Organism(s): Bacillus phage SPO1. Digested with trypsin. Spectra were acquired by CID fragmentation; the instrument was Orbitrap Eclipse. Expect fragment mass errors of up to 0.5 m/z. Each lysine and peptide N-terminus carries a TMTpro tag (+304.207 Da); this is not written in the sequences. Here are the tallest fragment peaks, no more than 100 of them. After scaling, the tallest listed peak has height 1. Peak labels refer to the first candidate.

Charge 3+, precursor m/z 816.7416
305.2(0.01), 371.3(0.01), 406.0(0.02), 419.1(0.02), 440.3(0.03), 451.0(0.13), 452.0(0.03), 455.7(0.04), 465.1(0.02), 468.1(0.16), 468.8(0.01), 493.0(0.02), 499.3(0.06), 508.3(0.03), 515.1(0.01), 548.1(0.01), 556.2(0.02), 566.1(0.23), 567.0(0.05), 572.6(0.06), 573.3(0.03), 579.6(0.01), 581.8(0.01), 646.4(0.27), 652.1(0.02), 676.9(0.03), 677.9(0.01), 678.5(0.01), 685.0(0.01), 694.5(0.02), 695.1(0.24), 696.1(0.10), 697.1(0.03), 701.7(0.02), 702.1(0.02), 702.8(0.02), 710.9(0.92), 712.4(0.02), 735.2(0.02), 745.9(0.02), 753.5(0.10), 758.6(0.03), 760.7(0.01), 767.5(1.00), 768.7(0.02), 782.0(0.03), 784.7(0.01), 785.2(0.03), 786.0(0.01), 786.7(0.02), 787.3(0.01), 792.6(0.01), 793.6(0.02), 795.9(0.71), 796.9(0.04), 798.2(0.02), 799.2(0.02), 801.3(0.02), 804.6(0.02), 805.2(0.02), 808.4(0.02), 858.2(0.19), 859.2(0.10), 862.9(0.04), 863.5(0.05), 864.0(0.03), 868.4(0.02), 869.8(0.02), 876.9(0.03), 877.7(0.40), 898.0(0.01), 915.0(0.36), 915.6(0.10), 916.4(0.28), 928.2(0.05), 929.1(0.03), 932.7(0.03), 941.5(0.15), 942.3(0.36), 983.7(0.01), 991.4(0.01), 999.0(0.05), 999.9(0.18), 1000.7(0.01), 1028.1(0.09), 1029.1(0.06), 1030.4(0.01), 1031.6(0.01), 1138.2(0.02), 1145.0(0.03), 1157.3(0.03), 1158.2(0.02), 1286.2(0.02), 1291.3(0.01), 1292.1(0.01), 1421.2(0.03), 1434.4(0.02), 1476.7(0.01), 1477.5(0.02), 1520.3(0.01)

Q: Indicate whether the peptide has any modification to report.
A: Nope.

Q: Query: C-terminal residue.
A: K (lysine).

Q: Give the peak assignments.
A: {"451.0": "y1", "566.1": "y2", "695.1": "y3", "858.2": "y4", "915.0": "y5", "1028.1": "y6", "1157.3": "y7", "419.1": "b1", "556.2": "b2", "928.2": "b6", "508.3": "b7^2", "646.4": "b9^2", "710.9": "b10^2", "767.5": "b11^2", "795.9": "b12^2", "877.7": "b13^2", "942.3": "b14^2", "999.9": "b15^2", "572.6": "b8-H2O^2", "932.7": "b14-H2O^2", "452.0": "y1 isotope", "567.0": "y2 isotope", "696.1": "y3 isotope", "859.2": "y4 isotope", "929.1": "b6 isotope", "1029.1": "y6 isotope", "1158.2": "y7 isotope"}

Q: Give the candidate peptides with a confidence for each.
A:
#1 NHEGSVSFEEIGYEDK	99%

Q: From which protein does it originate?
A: Putative gene 45 protein (45, O48399), residues 75 to 90.

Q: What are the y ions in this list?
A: y1, y2, y3, y4, y5, y6 and y7.

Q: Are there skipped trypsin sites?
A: It has none.